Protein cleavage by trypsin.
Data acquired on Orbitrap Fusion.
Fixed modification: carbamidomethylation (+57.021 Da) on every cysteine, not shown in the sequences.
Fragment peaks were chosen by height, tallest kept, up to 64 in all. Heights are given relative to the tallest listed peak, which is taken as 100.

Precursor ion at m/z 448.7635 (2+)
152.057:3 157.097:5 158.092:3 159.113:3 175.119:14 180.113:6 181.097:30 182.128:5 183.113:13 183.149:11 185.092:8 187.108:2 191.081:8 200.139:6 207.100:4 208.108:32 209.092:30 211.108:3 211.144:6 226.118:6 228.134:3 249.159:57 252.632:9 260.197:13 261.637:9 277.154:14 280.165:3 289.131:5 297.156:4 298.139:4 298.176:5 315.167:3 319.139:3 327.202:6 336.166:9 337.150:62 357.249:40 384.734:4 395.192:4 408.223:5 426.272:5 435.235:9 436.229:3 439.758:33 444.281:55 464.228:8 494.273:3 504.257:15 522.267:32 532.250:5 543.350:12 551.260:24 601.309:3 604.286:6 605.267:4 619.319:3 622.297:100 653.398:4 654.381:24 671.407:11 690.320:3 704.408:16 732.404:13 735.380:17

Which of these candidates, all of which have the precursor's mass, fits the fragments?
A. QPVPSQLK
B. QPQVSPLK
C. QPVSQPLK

B. b and y ions matched: 4 for A, 7 for B and 5 for C.

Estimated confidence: near certain, 99%
Fragment ions: 260.20 = y2; 357.25 = y3; 444.28 = y4; 543.35 = y5; 671.41 = y6; 384.73 = y7 2+; 226.12 = b2; 426.27 = y4-H2O; 653.40 = y6-H2O; 654.38 = y6-NH3; 327.20 = y6-H2O 2+; 208.11 = b2-H2O; 209.09 = b2-NH3; 336.17 = b3-H2O; 337.15 = b3-NH3; 435.24 = b4-H2O; 522.27 = b5-H2O; 619.32 = b6-H2O; 732.40 = b7-H2O; 439.76 = precursor-H2O 2+; 157.10 = int(SP-CO); 159.11 = int(VS-CO); 183.15 = int(PL-CO); 185.09 = int(SP); 187.11 = int(VS); 200.14 = int(QV-CO); 211.14 = int(PL); 228.13 = int(QV); 280.17 = int(SPL-H2O); 297.16 = int(QVS-H2O); 298.18 = int(SPL); 315.17 = int(QVS)
Probable second peptide in the scan: YLASGTMR (2+), giving 175.12 = y1; 277.15 = b2; 464.23 = y4; 551.26 = y5; 622.30 = y6; 735.38 = y7